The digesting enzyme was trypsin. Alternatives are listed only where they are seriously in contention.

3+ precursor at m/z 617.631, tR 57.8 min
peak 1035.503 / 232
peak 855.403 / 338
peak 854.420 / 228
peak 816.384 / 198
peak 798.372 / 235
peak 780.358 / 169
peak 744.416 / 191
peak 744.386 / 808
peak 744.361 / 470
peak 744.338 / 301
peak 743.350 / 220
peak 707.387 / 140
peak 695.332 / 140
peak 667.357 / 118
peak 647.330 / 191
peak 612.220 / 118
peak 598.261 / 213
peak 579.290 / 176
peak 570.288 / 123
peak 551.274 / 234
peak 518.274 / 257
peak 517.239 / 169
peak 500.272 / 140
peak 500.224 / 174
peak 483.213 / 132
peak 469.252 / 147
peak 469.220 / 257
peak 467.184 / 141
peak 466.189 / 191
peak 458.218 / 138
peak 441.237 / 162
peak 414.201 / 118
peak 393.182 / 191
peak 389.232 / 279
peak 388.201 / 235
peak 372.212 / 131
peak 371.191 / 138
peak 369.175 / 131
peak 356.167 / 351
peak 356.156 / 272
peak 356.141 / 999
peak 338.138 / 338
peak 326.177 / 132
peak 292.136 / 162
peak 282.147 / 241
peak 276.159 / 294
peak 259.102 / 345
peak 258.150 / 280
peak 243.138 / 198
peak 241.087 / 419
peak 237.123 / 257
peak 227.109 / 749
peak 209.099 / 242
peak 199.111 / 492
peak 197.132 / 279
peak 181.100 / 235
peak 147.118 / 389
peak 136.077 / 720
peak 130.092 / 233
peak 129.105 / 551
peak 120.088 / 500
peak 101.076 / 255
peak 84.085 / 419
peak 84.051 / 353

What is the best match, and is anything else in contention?
#1 MKQEPTTYQPEEIEK (prob. 0.99)

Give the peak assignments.
y(1)-18 129.11, imm Y 136.08, y(1) 147.12, y(2)-18 258.15, y(2) 276.16, PEE-18 internal 338.14, PEE internal 356.14, y(3)-17 372.21, b(3) 388.20, y(3) 389.23, TYQ internal 393.18, b(4)-17 500.22, y(4)-18 500.27, b(4) 517.24, y(4) 518.27, y(5) 647.33, y(6) 744.39, b(7)-18 798.37, b(7) 816.38, y(7)-18 854.42, y(7)-17 855.40, y(8) 1035.50